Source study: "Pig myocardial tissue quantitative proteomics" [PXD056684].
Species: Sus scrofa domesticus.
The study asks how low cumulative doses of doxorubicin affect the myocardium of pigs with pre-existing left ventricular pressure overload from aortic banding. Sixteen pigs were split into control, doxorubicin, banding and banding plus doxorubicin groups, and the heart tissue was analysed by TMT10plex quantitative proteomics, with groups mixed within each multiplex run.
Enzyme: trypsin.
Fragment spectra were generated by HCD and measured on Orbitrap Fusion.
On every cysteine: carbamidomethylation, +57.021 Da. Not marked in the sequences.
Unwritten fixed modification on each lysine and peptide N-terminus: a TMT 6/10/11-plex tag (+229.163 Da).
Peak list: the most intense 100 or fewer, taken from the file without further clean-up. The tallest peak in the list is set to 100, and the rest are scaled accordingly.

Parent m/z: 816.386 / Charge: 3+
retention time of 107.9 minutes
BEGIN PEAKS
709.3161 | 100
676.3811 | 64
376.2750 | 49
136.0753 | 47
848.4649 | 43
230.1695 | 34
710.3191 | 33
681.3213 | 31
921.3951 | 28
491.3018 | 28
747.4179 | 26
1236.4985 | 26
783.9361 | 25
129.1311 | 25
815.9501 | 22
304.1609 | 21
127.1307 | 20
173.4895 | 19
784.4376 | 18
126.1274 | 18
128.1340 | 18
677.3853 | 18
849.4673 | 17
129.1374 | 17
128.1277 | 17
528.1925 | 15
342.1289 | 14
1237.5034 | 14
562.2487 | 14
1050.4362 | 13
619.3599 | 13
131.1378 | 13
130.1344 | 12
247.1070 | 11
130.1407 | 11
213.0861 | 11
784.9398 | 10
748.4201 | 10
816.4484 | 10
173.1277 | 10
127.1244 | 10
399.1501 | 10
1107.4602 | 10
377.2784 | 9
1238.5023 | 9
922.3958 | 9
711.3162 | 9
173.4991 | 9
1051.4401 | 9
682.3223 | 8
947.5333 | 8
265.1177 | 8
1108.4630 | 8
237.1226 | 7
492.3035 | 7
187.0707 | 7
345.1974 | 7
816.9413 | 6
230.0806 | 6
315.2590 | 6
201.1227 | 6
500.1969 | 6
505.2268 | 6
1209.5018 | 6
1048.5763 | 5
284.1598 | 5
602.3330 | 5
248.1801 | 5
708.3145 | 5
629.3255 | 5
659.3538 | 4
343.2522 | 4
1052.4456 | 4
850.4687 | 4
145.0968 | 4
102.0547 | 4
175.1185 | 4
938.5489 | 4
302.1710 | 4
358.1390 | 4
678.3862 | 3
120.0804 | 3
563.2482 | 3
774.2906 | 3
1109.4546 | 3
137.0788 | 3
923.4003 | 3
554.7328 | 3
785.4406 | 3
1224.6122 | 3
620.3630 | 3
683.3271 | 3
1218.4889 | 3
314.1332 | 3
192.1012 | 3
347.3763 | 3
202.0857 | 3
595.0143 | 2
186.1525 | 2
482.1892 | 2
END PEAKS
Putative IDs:
1. DCGFPDEGEYTVTAGQDK	very strong
Formula: C99[13C]8H161N23[15N]2O38S
Share of listed intensity explained: 82%
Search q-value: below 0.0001
Residues the ladder does not order: P5-D6
Fragment ions: 102.0547 immonium E, 120.0804 immonium F, 126.1274 reporter ion, 127.1244 reporter ion, 127.1307 reporter ion, 128.1277 reporter ion, 128.1340 reporter ion, 129.1311 reporter ion, 129.1374 reporter ion, 130.1344 reporter ion, 130.1407 reporter ion, 131.1378 reporter ion, 136.0753 immonium Y, 137.0788 immonium Y M+1, 173.1277 internal-TV-CO, 187.0707 internal-EG, 201.1227 internal-TV, 213.0861 internal-PD, 230.1695 cleaved tag, 237.1226 internal-YT-CO, 247.1070 internal-YT-H2O, 265.1177 internal-YT, 284.1598 internal-TVT-H2O, 302.1710 internal-TVT, 342.1289 internal-PDE, 345.1974 b(1), 376.2750 y(1), 377.2784 y(1) M+1, 399.1501 internal-PDEG, 491.3018 y(2), 492.3035 y(2) M+1, 505.2268 b(2), 528.1925 internal-PDEGE, 562.2487 b(3), 563.2482 b(3) M+1, 602.3330 y(3)-NH3, 619.3599 y(3), 620.3630 y(3) M+1, 659.3538 y(4)-NH3, 676.3811 y(4), 677.3853 y(4) M+1, 678.3862 y(4) M+2, 681.3213 a(4), 682.3223 a(4) M+1, 683.3271 a(4) M+2, 709.3161 b(4), 710.3191 b(4) M+1, 711.3162 b(4) M+2, 747.4179 y(5), 748.4201 y(5) M+1, 848.4649 y(6), 849.4673 y(6) M+1, 850.4687 y(6) M+2, 921.3951 b(6), 922.3958 b(6) M+1, 923.4003 b(6) M+2, 947.5333 y(7), 1048.5763 y(8), 1050.4362 b(7), 1051.4401 b(7) M+1, 1052.4456 b(7) M+2, 1107.4602 b(8), 1108.4630 b(8) M+1, 1218.4889 b(9)-H2O, 1236.4985 b(9), 1237.5034 b(9) M+1, 1238.5023 b(9) M+2